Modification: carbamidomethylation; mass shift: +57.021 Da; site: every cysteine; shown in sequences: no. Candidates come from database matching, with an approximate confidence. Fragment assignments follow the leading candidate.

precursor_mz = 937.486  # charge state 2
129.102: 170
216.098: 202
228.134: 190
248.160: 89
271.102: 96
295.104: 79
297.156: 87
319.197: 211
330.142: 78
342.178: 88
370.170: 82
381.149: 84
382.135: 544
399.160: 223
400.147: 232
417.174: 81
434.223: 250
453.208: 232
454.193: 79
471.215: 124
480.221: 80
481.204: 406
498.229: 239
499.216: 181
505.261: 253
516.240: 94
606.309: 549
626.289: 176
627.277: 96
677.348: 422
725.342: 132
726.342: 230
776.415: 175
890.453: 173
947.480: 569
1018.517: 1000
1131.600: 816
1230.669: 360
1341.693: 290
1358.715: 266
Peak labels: y1-H2O = 129.102 | b2 = 216.098 | int. VQ = 228.134 | y2 = 248.160 | y3 = 319.197 | b3 = 330.142 | int. AGNV = 342.178 | b4-H2O = 399.160 | b4-NH3 = 400.147 | b4 = 417.174 | y4 = 434.223 | b5-H2O = 498.229 | b5-NH3 = 499.216 | y5 = 505.261 | b5 = 516.240 | y6 = 606.309 | b6-H2O = 626.289 | b6-NH3 = 627.277 | y7 = 677.348 | b7-NH3 = 726.342 | y8 = 776.415 | y9 = 890.453 | y10 = 947.480 | y11 = 1018.517 | y12 = 1131.600 | y13 = 1230.669 | y14-NH3 = 1341.693 | y14 = 1358.715
Possible peptides:
  QSNSVQVIAGNVATADATK (confidence 0.99)
Chemical formula: C77H132N24O30; Theoretical neutral mass: 1872.9541 Da; Matched intensity: 79%; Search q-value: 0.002; Neutral mass: 1872.957 Da; Order not shown by the fragments: Q1-S2, T18-K19

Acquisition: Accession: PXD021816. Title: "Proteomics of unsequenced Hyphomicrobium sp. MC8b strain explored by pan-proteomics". The sample originates from Hyphomicrobium sp. MC8b. Experimental condition: strain: MC8b; material: cells; medium: mineral minimal medium; time: exponential phase; genome: PRJEB40967. Digestion enzyme: trypsin. The instrument used was Q Exactive HF.